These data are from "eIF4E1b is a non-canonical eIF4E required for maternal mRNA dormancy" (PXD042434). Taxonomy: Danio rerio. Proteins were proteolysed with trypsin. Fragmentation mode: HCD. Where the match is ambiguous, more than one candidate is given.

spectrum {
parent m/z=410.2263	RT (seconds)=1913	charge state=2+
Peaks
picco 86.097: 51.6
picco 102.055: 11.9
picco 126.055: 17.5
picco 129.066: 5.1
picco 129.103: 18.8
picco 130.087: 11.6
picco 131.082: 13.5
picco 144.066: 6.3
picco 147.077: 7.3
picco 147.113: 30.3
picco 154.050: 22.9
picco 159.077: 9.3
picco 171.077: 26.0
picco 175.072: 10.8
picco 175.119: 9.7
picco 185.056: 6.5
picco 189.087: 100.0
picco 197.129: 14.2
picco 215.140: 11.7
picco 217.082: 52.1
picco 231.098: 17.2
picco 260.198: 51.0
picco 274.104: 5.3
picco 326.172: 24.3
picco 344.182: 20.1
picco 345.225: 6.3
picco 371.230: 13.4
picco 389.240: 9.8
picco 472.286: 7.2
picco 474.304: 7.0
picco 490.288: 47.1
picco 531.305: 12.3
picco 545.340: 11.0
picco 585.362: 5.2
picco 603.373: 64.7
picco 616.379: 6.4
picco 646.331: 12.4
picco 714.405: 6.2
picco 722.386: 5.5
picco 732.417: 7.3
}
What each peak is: 147.113 y1 +K | 260.198 y2 +L | 389.240 y3 +E | 490.288 y4 +T | 603.373 y5 +I | 732.417 y6 +E | 217.082 b2 +SE | 129.103 y1-H2O | 130.087 y1-NH3 | 371.230 y3-H2O | 585.362 y5-H2O | 714.405 y6-H2O | 189.087 a2 | 197.129 int(IT-H2O) | 215.140 int(IT) | 231.098 int(TE) | 326.172 int(EIT-H2O) | 344.182 int(EIT) | 86.097 imm(L/I) | 102.055 imm(E)
Peptide call: SEITELK
Assignment confidence: very high, 98%
Alternative assignments: none
Molecular formula: C35H62N8O14
Precursor error: -0.6 ppm
Precursor neutral mass: 818.438 Da
Order not shown by the fragments: none